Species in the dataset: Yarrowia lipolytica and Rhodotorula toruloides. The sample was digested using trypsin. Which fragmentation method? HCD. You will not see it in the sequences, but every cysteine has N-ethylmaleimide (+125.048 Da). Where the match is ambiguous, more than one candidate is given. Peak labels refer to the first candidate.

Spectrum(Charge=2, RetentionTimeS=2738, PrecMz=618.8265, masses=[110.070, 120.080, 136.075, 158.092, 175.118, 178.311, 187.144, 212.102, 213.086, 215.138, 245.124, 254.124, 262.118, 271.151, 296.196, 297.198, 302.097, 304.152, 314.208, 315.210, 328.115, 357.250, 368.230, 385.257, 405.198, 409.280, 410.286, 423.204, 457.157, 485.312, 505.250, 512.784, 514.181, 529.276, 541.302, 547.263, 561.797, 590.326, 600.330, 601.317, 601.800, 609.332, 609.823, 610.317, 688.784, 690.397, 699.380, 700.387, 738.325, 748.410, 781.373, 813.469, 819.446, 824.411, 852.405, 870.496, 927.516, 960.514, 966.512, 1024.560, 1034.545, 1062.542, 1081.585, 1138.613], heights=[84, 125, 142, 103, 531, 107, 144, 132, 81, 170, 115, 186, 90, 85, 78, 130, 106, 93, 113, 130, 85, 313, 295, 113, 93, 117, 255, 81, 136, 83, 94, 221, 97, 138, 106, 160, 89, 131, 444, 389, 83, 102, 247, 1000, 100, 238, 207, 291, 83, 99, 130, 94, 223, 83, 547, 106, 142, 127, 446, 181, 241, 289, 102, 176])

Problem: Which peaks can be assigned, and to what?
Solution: [(120.080, "imm(F)"), (158.092, "y1-NH3"), (175.118, "y1"), (254.124, "b2-NH3"), (271.151, "b2"), (368.230, "y3-NH3"), (385.257, "y3"), (547.263, "b4"), (561.797, "y9 2+"), (609.823, "parent-H2O 2+"), (610.317, "parent-NH3 2+"), (690.397, "y6"), (781.373, "b6"), (819.446, "y7"), (824.411, "a7"), (852.405, "b7"), (966.512, "y8"), (1034.545, "a9"), (1062.542, "b9")]

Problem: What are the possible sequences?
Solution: NRFESFAPIR
P(correct): 99%
Not ruled out: none found

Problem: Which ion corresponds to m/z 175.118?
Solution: For m/z 175.118, the assignment is y1: the last residue (R), charge 1+.

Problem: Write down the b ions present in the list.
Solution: b2, b4, b6, b7 and b9.

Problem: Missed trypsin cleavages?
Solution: The chain stayed uncut after R2, which makes 1.